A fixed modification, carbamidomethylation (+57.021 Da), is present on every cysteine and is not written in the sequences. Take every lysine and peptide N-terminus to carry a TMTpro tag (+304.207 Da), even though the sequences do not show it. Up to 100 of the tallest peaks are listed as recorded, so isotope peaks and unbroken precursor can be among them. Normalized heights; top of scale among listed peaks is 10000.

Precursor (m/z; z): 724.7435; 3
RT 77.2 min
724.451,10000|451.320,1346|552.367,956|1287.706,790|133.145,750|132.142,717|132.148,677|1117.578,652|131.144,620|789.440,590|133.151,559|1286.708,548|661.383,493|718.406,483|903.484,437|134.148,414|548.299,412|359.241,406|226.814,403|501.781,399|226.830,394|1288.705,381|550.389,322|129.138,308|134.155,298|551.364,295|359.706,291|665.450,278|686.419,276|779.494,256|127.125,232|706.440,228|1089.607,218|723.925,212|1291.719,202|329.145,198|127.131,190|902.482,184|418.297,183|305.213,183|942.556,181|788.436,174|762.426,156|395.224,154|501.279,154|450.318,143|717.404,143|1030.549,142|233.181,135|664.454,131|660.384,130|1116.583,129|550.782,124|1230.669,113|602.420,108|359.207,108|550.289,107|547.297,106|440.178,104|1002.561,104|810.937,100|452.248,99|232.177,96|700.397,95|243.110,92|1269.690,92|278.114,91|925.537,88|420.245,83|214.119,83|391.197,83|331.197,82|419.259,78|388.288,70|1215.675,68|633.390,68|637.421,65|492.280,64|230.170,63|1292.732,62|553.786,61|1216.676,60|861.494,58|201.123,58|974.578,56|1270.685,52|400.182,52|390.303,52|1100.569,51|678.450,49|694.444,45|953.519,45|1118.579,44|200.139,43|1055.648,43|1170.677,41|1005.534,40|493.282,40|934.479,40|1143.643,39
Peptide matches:
1. GGELGANVDIYNLTK (confident, 99%)
Chemical formula: C84[13C]14H160N20[15N]4O30
Monoisotopic mass: 2171.2083 Da
Intensity explained: 38%
Bonds covered: 13 of 14
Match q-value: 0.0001
Protein's organism: Bdellovibrio bacteriovorus
Fragment ions: 451.32 [y(1)] | 552.37 [y(2)] | 665.45 [y(3)] | 779.49 [y(4)] | 942.56 [y(5)] | 1055.65 [y(6)] | 1170.68 [y(7)] | 419.26 [b(2)] | 548.30 [b(3)] | 661.38 [b(4)] | 718.41 [b(5)] | 789.44 [b(6)] | 903.48 [b(7)] | 1002.56 [b(8)] | 1117.58 [b(9)] | 1230.67 [b(10)] | 925.54 [y(5)-NH3] | 700.40 [b(5)-H2O] | 633.39 [a(4)] | 214.12 [int. NV] | 243.11 [int. GAN] | 278.11 [int. YN] | 329.15 [int. NVD] | 391.20 [int. IYN] | 400.18 [int. ANVD] | 305.21 [intact tag] | 127.13 [tag reporter] | 127.13 [tag reporter] | 129.14 [tag reporter] | 131.14 [tag reporter] | 132.14 [tag reporter] | 132.15 [tag reporter] | 133.15 [tag reporter] | 133.15 [tag reporter] | 134.15 [tag reporter] | 134.16 [tag reporter] | 1118.58 [b(9) 13C]
Apparently also in the isolation window: LTQDVLDIAR/2 at m/z 724.43, with 359.24 [y(3)] | 686.42 [y(6)] | 762.43 [b(4)] | 861.49 [b(5)] | 974.58 [b(6)] | 1030.55 [y(9)] | 1089.61 [b(7)]

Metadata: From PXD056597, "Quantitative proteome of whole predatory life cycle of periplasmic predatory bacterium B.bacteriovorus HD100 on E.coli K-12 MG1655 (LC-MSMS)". This sample is of Bdellovibrio bacteriovorus HD100 origin. The sample: strain: HD100 and K-12 MG1655; material: cell pellet; genotype: wild type; medium: Ca/HEPES buffer. Enzyme used for proteolysis: trypsin. Spectrometer: Orbitrap Fusion Lumos.